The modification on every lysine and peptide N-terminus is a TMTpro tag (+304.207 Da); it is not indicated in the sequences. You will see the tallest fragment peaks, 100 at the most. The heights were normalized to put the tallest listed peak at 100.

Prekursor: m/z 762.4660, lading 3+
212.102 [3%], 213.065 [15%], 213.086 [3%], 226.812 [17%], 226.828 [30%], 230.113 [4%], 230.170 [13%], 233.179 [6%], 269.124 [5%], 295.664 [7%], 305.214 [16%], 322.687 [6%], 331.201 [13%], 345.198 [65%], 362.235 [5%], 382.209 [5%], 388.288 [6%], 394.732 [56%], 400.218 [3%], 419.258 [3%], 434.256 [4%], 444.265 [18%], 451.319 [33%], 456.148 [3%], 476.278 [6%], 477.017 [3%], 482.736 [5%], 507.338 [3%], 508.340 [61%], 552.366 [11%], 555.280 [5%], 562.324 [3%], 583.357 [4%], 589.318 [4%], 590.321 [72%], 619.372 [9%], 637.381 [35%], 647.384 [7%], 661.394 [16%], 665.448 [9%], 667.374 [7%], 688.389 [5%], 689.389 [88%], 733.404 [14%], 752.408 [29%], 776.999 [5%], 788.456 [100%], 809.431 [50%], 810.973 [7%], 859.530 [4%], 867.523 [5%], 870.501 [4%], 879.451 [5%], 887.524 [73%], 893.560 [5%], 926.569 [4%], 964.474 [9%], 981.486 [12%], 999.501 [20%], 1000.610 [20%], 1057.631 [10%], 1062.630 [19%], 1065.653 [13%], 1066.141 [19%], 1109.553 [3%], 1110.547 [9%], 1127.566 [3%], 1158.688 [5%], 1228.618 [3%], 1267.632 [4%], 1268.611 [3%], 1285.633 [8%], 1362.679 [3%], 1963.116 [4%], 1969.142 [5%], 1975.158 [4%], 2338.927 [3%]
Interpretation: EAIDKAGVEVLTK (probable)
Modified residues: only the fixed ones
Formula: C84[13C]21H180N18[15N]6O30
Calculated monoisotopic mass: 2284.3824 Da
Bonds covered: 8 of 12
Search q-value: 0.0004
Measured neutral mass: 2284.376 Da
Residues whose order the peaks leave open: A2-D4, A6-G7, E9-V10
Identified fragments:
- 451.319: y1
- 305.214: intact tag
- 733.404: b4
- 552.366: y2
- 665.448: y3
- 647.384: b7++
- 810.973: b10++
- 776.999: y9++
- 867.523: b11++
- 893.560: y5
- 583.357: b5++
- 926.569: y12++
- 434.256: b1

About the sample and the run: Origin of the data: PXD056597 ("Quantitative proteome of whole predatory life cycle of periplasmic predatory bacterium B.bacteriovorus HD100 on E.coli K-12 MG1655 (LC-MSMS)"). Taxonomy: Bdellovibrio bacteriovorus HD100. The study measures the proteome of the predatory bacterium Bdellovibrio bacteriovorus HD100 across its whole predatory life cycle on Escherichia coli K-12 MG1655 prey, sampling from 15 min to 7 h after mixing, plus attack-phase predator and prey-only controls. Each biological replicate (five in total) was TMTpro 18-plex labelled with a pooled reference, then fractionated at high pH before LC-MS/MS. Sample conditions: strain: HD100 and K-12 MG1655; material: cell pellet; genotype: wild type; medium: Ca/HEPES buffer. Protein digestion was performed with trypsin. MS instrument: Orbitrap Fusion Lumos.